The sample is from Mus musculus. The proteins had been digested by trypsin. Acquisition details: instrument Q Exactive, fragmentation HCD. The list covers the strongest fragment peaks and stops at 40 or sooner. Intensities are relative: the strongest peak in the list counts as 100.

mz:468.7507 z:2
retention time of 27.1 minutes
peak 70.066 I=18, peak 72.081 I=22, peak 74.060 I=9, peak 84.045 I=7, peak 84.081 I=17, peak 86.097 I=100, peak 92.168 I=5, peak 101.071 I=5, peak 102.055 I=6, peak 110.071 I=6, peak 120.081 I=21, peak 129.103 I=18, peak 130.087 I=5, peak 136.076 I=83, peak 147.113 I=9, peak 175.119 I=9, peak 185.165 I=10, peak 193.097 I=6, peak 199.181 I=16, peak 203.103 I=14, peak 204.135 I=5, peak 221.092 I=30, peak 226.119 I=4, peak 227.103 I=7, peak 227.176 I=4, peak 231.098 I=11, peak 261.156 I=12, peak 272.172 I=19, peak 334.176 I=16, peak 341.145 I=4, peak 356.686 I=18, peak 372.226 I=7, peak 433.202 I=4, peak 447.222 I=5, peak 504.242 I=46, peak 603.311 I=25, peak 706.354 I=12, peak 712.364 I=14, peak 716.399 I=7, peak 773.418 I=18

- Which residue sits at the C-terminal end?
  The residue is lysine (K).

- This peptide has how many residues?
  Length: 10 residues.

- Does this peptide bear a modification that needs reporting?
  No, none.

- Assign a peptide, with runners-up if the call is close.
  #1 YGLVGGEGGK [90%]

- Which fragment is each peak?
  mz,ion
72.081,immonium V
84.045,immonium E-H2O
84.081,immonium K-NH3
86.097,immonium L/I
102.055,immonium E
129.103,y1-H2O
130.087,y1-NH3
136.076,immonium Y
147.113,y1
193.097,a2
204.135,y2
221.092,b2
261.156,y3
334.176,b3
447.222,y5
504.242,y6
603.311,y7
716.399,y8
773.418,y9

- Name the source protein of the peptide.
  Tenascin-R (Tnr, Q8BYI9), residues 538 to 547.

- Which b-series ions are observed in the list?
  b2 and b3.

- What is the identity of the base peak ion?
  Assignment for m/z 86.097: immonium L/I, i.e. the immonium ion of leucine or isoleucine.

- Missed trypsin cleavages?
  No, none.